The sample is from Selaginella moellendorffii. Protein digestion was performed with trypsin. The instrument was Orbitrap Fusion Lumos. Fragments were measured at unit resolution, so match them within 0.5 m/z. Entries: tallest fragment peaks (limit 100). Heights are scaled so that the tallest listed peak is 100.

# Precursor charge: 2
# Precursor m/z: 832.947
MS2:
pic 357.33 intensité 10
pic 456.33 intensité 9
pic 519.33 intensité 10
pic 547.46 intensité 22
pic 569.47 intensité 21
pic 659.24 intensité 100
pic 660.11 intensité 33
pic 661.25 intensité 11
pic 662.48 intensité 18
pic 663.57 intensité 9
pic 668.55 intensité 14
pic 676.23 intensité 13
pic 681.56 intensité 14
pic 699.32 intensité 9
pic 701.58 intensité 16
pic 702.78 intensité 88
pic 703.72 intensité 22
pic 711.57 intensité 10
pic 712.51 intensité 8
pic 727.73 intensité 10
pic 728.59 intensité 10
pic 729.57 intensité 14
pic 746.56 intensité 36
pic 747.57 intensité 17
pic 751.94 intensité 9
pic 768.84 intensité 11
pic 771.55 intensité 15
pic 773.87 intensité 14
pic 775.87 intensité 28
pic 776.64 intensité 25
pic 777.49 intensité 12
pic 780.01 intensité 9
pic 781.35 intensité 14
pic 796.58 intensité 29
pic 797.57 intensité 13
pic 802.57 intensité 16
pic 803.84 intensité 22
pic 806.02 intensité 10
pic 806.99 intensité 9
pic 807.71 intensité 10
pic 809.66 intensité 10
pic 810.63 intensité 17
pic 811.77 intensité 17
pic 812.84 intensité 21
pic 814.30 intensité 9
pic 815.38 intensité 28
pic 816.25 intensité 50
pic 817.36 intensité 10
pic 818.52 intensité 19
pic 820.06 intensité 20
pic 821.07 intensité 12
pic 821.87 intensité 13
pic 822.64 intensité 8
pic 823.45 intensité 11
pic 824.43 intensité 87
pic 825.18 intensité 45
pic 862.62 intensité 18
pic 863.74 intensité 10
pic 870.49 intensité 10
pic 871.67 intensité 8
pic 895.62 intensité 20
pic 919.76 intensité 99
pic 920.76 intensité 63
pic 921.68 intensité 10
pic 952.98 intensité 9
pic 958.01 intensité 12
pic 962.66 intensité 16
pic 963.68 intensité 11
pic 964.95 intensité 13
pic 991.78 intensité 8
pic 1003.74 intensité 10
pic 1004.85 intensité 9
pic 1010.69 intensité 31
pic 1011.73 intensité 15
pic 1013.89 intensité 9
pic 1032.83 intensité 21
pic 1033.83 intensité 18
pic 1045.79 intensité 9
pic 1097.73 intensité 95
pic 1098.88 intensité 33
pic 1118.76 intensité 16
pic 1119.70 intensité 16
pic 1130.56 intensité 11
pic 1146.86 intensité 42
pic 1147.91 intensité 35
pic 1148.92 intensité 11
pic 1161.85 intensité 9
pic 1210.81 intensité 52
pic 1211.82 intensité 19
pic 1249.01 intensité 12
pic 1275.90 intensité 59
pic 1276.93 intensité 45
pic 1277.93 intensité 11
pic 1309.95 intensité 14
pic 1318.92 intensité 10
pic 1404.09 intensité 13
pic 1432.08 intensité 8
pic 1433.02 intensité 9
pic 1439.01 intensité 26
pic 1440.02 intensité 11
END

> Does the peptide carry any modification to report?
Nope.

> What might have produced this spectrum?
{"NFKENIGSLDVTLSK": 0.99}

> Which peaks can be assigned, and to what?
y5 = 547.46 | y6 = 662.48 | y8 = 862.62 | y9 = 919.76 | y10 = 1032.83 | y11 = 1146.86 | y12 = 1275.90 | y13 = 1404.09 | y13²⁺ = 702.78 | b4 = 519.33 | b6 = 746.56 | b9 = 1003.74 | b10 = 1118.76 | b12 = 1318.92 | b13 = 1432.08 | b6-NH3 = 729.57 | precursor-H2O²⁺ = 824.43 | y6 isotope = 663.57 | b6 isotope = 747.57 | y8 isotope = 863.74 | y9 isotope = 920.76 | y11 isotope = 1147.91 | y12 isotope = 1276.93 | b13 isotope = 1433.02

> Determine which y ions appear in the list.
y5, y6, y8, y9, y10, y11, y12 and y13.